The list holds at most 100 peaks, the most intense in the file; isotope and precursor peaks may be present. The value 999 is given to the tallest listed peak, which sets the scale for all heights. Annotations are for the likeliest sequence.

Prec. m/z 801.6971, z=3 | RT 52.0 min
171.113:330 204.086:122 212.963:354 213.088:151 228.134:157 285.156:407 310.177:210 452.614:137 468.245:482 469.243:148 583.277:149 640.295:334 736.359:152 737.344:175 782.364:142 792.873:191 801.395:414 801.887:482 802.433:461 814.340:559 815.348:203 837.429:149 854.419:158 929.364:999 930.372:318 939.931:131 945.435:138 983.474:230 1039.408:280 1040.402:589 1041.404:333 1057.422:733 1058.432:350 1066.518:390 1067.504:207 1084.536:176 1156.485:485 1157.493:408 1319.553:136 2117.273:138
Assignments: 310.177 y(2)+, 468.245 y(4)+, 583.277 y(5)+, 814.340 y(7)+, 929.364 y(8)+, 1057.422 y(9)+, 1156.485 y(10)+, 1319.553 y(11)+, 171.113 b(2)+, 285.156 b(3)+, 640.295 b(7)+, 983.474 b(10)+, 1084.536 b(11)+, 1039.408 y(9)-H2O+, 1040.402 y(9)-NH3+, 736.359 b(8)-NH3+, 1066.518 b(11)-H2O+, 1067.504 b(11)-NH3+, 228.134 int NL, 469.243 int PSGNL, 815.348 y(7)+ M+1, 930.372 y(8)+ M+1, 1041.404 y(9)-NH3+ M+1, 1058.432 y(9)+ M+1, 1157.493 y(10)+ M+1
Top candidate: VANPSGNLTETYVQDC[Propionamide]GDGTYK - 99%
Formula: C101H155N27O39S; Theoretical neutral mass: 2402.0696 Da; Share of listed intensity explained: 72%; Bonds covered: 12 of 21

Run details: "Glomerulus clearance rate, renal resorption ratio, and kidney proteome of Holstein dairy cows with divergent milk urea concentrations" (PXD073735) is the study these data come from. Origin (species): Bos taurus. The peptides come from proteins digested with trypsin. Spectra from Q Exactive HF.